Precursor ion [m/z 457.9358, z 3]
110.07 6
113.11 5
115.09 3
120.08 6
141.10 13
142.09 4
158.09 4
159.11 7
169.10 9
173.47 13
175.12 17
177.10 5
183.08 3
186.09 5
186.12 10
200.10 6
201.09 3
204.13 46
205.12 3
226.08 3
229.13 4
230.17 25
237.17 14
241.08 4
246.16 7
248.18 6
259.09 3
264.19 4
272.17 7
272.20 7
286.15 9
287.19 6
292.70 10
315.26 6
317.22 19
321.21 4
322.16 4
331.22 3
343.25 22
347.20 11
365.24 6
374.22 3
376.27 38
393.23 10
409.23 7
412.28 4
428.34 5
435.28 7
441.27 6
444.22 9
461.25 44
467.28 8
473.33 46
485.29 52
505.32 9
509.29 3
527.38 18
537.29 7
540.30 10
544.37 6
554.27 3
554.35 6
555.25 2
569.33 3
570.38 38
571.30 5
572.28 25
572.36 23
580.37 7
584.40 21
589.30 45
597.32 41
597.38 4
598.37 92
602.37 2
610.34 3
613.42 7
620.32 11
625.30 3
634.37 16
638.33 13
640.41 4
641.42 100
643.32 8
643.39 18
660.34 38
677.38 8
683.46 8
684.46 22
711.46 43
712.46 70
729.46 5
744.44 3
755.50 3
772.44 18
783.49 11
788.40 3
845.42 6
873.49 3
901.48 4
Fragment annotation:
175.12 y1+ +R
246.16 y2+ +A
347.20 y3+ +T
461.25 y4+ +N
589.30 y5+ +Q
660.34 y6+ +A
788.40 y8+ +GA
845.42 y9+ +G
343.25 b1+ +(tmt)-L
527.38 b3+ +IA
584.40 b4+ +G
641.42 b5+ +G
712.46 b6+ +A
783.49 b7+ +A
158.09 y1-NH3+
229.13 y2-NH3+
444.22 y4-NH3+
571.30 y5-H2O+
572.28 y5-NH3+
286.15 y5-H2O++
643.32 y6-NH3+
322.16 y6-NH3++
315.26 a1+
428.34 a2+
613.42 a5+
684.46 a6+
755.50 a7+
186.09 int AGG
200.10 int GAA
230.17 cleaved tag
Top candidate: (tmt)-LIAGGAAQNTAR (confidence 0.99)
Mods: a TMT 6/10/11-plex tag on the N-terminus | Molecular formula: C55[13C]4H103N18[15N]O18 | Theoretical neutral mass: 1370.7833 Da | Error: +1.7 ppm | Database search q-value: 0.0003 | Protein: Adenosine kinase (CTHT_0023100, G0S4P9) | Position in protein: 60-71 | Taxon: Chaetomium thermophilum | Residues the ladder does not order: I2-A3
Likely also present: (tmt)-TQLAEEPK(tmt), 3+, precursor 458.61. Ions: y1+ 376.27, y2+ 473.33, b3+ 572.36, y3+ 602.37, b4+ 643.39, b5+ 772.44, b6+ 901.48

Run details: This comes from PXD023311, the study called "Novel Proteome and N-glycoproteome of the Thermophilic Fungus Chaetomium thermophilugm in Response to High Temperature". Species sampled: Thermochaetoides thermophila. The sample: strain: CGMCC 3.17990; material: mycelium; medium: CCM medium; time: 3 days growth; temperature: 30, 50 and 55 °C mixed in one TMT set; fraction: 8. Enzyme: trypsin. Mass spectrometer: Q Exactive Plus. Fragmentation method: HCD.